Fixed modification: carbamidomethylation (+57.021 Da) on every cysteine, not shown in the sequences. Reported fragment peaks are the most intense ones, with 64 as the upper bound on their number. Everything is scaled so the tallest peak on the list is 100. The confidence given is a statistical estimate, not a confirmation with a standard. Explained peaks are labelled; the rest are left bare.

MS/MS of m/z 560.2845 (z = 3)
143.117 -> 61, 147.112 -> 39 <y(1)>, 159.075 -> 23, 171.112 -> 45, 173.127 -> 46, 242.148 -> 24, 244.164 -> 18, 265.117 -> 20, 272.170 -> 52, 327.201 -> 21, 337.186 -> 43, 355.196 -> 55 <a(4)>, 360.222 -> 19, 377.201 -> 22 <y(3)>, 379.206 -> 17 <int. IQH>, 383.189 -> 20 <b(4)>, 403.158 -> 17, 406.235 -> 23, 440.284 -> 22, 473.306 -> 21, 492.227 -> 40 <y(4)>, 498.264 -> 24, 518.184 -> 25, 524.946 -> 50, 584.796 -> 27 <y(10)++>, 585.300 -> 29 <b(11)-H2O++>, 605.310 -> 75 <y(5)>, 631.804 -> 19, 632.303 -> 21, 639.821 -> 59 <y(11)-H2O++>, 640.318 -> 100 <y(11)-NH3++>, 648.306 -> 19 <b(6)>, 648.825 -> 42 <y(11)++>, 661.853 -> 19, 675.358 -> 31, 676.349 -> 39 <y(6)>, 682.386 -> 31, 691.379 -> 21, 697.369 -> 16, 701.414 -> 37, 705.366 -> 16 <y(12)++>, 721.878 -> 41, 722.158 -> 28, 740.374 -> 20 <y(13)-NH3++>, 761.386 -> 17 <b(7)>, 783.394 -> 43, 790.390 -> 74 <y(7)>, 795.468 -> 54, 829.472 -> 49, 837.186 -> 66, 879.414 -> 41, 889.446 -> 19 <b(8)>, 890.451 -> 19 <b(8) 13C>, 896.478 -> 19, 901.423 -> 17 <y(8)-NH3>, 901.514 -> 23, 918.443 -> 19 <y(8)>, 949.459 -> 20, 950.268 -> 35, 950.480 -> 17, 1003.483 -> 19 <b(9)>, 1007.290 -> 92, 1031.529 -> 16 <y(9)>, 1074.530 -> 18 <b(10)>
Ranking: {"[-17.0265]-QASIQHIQNAIDTEK": "confident"}
Modifications: cyclisation to pyroglutamate on the N-terminus
Monoisotopic mass: 1677.8322 Da
Mass error: -0.3 ppm
Share of listed intensity explained: 40%
Bond coverage: 11 of 14
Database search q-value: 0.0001

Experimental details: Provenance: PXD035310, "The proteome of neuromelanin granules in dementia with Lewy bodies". The sample was taken from Homo sapiens. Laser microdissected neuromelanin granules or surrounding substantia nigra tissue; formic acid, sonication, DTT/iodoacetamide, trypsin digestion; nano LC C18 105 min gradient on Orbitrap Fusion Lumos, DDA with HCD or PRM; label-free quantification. The digesting enzyme was trypsin. The spectra come from Orbitrap Fusion Lumos, and fragmentation was by HCD.